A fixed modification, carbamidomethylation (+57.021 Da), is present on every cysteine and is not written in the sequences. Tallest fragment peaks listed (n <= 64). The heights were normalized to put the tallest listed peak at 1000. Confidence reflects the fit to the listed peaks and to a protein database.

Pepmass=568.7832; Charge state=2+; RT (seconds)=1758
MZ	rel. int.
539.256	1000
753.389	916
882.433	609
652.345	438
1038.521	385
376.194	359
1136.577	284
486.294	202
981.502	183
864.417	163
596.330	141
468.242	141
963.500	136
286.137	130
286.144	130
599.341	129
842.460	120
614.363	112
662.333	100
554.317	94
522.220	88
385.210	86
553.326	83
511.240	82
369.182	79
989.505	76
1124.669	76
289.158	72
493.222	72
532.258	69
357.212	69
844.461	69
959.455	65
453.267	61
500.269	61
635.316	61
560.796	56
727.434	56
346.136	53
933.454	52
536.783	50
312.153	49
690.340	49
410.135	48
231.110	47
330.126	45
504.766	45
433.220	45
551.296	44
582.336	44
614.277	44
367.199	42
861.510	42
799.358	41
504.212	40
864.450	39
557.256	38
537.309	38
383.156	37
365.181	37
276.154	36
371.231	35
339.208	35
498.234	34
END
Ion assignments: 276.154 -> y2; 371.231 -> y3-H2O; 410.135 -> b3; 486.294 -> y4; 536.783 -> precursor-CH4SO++; 596.330 -> y5-H2O; 614.363 -> y5; 727.434 -> y6; 842.460 -> y7; 989.505 -> y8
Rank 1: FM(ox)DLQPIEK, probability 90%
PTMs: oxidation on M2 | Molecular formula: C51H81N11O16S | Explained intensity: 11% | Cleavages seen: 6 of 8 | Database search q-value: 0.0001 | Protein match: GT1/WbuB-like N-acetyl-L-fucosamine transferase (CCNA_03998, A0A0H3IZA3) | Protein's organism: Caulobacter vibrioides | Precursor neutral mass: 1135.552 Da | Residues the ladder does not order: P6-I7, E8-K9
Probable co-eluting peptide: VGVETLYSGGR, 2+, precursor 569.30. Ions: 376.194 -> y4; 385.210 -> b4; 539.256 -> y5; 599.341 -> b6; 652.345 -> y6; 753.389 -> y7; 882.433 -> y8; 981.502 -> y9; 1038.521 -> y10

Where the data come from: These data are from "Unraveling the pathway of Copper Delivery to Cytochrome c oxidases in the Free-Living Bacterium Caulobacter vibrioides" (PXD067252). Sample organism: Caulobacter vibrioides NA1000. Sample conditions: strain: NA1000; material: whole cells. Protein cleavage by trypsin. Analysis was carried out on timsTOF Pro.